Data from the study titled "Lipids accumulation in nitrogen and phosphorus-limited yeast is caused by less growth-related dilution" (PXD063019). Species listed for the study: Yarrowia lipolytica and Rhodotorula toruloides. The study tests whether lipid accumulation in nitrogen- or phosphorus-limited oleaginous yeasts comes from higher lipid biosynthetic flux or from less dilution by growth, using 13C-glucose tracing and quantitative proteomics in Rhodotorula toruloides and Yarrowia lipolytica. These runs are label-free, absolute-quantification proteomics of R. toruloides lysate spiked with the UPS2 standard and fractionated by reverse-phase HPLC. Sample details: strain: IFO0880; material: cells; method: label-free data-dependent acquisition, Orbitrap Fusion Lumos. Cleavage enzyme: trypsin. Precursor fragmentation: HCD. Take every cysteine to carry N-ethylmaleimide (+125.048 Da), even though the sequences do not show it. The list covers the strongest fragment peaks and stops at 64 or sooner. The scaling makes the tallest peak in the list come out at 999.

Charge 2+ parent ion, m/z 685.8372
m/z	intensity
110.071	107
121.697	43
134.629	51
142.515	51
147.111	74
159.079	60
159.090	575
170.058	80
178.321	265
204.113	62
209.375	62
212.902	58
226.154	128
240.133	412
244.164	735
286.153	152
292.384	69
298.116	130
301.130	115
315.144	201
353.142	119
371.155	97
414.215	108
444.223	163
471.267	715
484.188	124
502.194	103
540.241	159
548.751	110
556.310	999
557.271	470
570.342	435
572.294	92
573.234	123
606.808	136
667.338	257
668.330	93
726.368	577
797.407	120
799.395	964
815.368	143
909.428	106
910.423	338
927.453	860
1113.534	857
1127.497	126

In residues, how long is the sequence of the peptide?
Length: 12 residues.

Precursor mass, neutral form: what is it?
(m/z − 1.00728) × 2 = 1369.660 Da.

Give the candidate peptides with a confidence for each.
ASVWQNEPSQPK
Certainty: near certain

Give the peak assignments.
y1 (147.111), b2 (159.079), immonium W (159.090), y2-H2O (226.154), b3-H2O (240.133), y2 (244.164), internal VW (286.153), internal WQ (315.144), internal VWQ (414.215), b4 (444.223), y9-NH3²⁺ (548.751), y5 (556.310), y9²⁺ (557.271), y10²⁺ (606.808), y6-H2O (667.338), y6-NH3 (668.330), y7 (799.395), b7 (815.368), y8-NH3 (910.423), y8 (927.453), y9 (1113.534)

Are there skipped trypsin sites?
No site was missed.

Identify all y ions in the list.
y1, y2, y5, y7, y8, y9 and y10.

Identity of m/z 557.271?
m/z 557.271 represents y9²⁺, namely the last 9 residues (WQNEPSQPK), charge 2+.

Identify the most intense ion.
The annotation at m/z 556.310 is y5, which stands for the last 5 residues (PSQPK), charge 1+.